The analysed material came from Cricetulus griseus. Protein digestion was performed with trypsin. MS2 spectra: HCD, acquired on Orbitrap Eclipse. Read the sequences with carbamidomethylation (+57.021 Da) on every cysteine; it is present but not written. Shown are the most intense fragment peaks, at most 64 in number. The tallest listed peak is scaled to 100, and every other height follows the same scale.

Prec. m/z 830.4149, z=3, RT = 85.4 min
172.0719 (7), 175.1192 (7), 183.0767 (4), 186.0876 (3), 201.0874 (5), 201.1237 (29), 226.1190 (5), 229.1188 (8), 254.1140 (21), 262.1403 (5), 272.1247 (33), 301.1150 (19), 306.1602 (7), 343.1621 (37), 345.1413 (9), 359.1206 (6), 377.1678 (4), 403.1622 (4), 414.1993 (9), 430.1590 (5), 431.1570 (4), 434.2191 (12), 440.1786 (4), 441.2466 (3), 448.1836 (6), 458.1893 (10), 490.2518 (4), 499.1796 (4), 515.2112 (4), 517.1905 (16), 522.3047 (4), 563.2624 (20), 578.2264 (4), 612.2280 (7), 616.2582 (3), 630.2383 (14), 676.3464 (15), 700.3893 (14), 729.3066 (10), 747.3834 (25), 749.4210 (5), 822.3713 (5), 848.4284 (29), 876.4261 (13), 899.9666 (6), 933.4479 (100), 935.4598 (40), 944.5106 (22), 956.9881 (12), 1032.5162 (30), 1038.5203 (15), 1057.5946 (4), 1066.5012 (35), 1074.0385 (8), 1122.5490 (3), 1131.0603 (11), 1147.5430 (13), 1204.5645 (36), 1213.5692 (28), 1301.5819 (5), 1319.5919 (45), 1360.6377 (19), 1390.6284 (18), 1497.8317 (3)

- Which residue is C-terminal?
  K, that is, lysine.

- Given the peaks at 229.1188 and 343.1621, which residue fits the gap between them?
  Delta = 114.0433; match: asparagine (N) (residue mass 114.0429).

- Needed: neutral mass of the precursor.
  Mass (neutral) 2488.223 Da, computed as (m/z − 1.00728) × 3.

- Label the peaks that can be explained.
  262.14 y2; 377.17 y3; 490.25 y4; 700.39 y6; 944.51 y8; 1057.59 y9; 1497.83 y13; 749.42 y13 2+; 899.97 y16 2+; 956.99 y17 2+; 1038.52 y18 2+; 1074.04 y19 2+; 1131.06 y20 2+; 229.12 b2; 343.16 b3; 414.20 b4; 1122.55 y20-NH3 2+; 201.12 a2; 441.25 int. PTNK

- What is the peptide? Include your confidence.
  DINAYNGDEPTNKLPFPIIDDK
Reliability: 99%

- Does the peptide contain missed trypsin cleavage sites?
  Total missed: 1 (after K13).

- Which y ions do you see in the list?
  y2, y3, y4, y6, y8, y9, y13, y16, y17, y18, y19 and y20.